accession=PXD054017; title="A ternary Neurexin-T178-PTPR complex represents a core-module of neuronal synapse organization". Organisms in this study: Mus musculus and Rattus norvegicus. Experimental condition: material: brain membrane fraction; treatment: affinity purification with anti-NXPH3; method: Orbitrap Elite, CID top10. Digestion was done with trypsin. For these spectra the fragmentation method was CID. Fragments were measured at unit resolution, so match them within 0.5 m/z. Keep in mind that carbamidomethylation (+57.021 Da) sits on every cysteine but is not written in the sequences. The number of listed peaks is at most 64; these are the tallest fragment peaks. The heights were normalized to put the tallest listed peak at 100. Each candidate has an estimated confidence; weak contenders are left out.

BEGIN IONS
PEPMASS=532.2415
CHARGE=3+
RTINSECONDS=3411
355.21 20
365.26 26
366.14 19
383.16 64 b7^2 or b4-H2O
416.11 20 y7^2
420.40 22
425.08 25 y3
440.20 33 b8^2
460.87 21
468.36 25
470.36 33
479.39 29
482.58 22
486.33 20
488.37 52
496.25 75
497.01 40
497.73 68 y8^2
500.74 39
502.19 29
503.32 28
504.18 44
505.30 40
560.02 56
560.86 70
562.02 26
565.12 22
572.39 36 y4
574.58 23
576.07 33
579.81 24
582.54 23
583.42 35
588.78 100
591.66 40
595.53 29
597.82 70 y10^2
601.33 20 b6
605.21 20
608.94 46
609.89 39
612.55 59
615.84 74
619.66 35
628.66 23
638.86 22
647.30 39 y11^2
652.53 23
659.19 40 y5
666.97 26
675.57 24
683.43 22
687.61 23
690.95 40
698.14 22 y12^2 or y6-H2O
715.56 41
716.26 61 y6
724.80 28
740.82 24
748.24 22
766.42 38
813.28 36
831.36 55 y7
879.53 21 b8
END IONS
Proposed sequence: EATVLSYDGSM(+15.99)FMK
Match probability: 0.45
Competing matches: EATVLSYDGSMYMK (0.30); EASILSYDGSMYMK (0.15); EATVLSYDGSMFM(+15.99)K (0.10)
Measured neutral mass: 1593.703 Da